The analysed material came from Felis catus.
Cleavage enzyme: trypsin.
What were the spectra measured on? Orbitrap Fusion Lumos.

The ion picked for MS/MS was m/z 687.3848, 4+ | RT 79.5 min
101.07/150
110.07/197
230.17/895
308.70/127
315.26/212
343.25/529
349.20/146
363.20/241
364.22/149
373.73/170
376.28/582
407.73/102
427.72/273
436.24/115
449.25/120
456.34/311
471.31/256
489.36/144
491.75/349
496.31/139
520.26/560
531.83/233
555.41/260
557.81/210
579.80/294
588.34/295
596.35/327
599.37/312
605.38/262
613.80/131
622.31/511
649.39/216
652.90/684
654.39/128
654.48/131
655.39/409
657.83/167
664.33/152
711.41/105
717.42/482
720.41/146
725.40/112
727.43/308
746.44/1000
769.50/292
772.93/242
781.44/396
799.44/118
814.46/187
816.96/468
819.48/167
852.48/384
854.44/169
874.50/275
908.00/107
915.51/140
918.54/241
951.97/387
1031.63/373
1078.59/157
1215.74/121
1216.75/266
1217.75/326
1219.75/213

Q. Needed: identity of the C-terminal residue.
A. Lysine, written K.

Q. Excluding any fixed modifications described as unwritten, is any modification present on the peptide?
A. Yes. The peptide carries the following: a TMT 6/10/11-plex tag on the N-terminus, a TMT 6/10/11-plex tag on K16 and a TMT 6/10/11-plex tag on K18.

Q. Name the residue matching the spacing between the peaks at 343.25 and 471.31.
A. Between the peaks lies a gap of 128.06, matching glutamine (Q), for which the residue mass is 128.06.

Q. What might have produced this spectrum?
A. [TMT6plex]-LQQQSTQAAQELEAEK[TMT6plex]EK[TMT6plex]
Conf.: 0.99

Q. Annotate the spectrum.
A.
cleaved tag 230.17
y7^2 652.90
y1 376.28
b1 343.25
y8^2 717.42
y10^2 816.96
y9^2 781.44
y11^2 852.48
y6^2 596.35
b3 599.37
b4 727.43
b2 471.31
y9-NH3^2 772.93
y5^2 531.83
a1 315.26
b5 814.46
Q immonium 101.07
b6 915.51
y4^2 496.31
y12-NH3^2 908.00
Probable co-eluting peptide: [TMT6plex]-MGLGHEQGFGAPC[Carbamidomethyl]LK[TMT6plex] (3+), giving y2 489.36, b4 588.34, y3 649.39, b5 725.40, y4 746.44, b6 854.44, y6 874.50, y8 1078.59